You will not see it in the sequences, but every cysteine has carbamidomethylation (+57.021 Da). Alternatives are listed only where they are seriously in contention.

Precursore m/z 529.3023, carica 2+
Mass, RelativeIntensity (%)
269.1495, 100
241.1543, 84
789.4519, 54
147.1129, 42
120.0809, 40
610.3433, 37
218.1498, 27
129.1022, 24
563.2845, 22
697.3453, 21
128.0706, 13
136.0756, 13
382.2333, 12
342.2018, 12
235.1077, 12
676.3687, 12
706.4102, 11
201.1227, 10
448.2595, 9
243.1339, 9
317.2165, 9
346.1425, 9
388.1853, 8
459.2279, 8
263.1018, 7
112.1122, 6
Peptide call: [Delta:H(2)C(2)]-IELLDMVAK
Certainty: 90%
Modified residues: an acetaldehyde adduct on the N-terminus; Theoretical neutral mass: 1056.5889 Da; Share of listed intensity explained: 80%; Bonds covered: 7 of 8; Order not fixed by the main ion series: I1-E2
Assigned peaks:
mz,ion
269.1495,b2
241.1543,a2
789.4519,y7
147.1129,y1
610.3433,b5
218.1498,y2
129.1022,y1-H2O
563.2845,y5
382.2333,b3
342.2018,int(LLD)
676.3687,y6
201.1227,y2-NH3
448.2595,y4
243.1339,int(EL)
317.2165,y3
346.1425,int(DMV)
459.2279,int(LDMV)
112.1122,a1

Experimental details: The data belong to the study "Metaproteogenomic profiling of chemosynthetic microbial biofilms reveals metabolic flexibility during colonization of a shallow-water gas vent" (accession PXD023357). The sample: organism: microbial mat metagenome (Epsilon- and Gammaproteobacteria); material: filamentous microbial biofilm; setting: shallow-water marine gas vent, about 3 m depth; extract: total protein, Laemmli buffer and urea, in-gel trypsin digest; method: label-free nanoLC-MS/MS, C18, Q Exactive HF, data-dependent acquisition. Digestion was done with trypsin.